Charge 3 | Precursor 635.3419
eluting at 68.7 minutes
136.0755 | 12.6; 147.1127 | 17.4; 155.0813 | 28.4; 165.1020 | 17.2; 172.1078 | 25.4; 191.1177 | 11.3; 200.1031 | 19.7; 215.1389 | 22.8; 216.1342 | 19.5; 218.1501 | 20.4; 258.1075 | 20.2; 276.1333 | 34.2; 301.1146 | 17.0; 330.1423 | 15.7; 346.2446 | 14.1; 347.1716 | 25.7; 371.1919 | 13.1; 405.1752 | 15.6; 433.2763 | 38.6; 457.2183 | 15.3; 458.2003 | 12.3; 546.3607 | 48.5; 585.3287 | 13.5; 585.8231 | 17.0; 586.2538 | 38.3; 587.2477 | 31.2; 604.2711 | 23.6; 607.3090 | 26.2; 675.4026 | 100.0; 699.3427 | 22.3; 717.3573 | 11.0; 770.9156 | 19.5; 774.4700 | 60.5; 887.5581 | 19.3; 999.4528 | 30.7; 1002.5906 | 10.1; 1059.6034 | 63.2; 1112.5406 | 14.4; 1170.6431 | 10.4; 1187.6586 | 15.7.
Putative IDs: {"QAFQELQGDLVELSKAK": "confident"}
Modified residues: none
Molecular formula: C84H138N22O28
Intensity explained: 84%
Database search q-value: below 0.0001
Matched peaks: y6 675.4026 | y10 1059.6034 | y7 774.4700 | y5 546.3607 | y4 433.2763 | int(FQ) 276.1333 | b5-NH3 587.2477 | b9-H2O 999.4528 | b3 347.1716 | a2 172.1078 | b5 604.2711 | b6-H2O 699.3427 | y2 218.1501 | int(QE) 258.1075 | b2 200.1031 | y14-NH3 2+ 770.9156 | int(SK) 216.1342 | y8 887.5581 | y1 147.1127 | y11-NH3 2+ 585.8231 | int(QGD) 301.1146 | y11 1187.6586 | b3-NH3 330.1423 | int(FQE) 405.1752 | b4-H2O 457.2183 | b10-H2O 1112.5406 | y3 346.2446 | y11-H2O 2+ 585.3287 | int(QEL) 371.1919 | b4-NH3 458.2003 | b6 717.3573 | y11-NH3 1170.6431 | y9 1002.5906

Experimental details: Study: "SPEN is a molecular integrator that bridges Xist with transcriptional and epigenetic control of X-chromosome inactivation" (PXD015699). Sampled organism(s): Mus musculus. Nuclear extracts from 50 million cells, sonication and Benzonase digestion, overnight GFP-trap magnetic agarose immunoprecipitation, five washes. Conditions of this sample: material: nuclear extract; extract: GFP-trap immunoprecipitate. Proteins were proteolysed with trypsin. Run on Q Exactive HF-X, fragmented with HCD.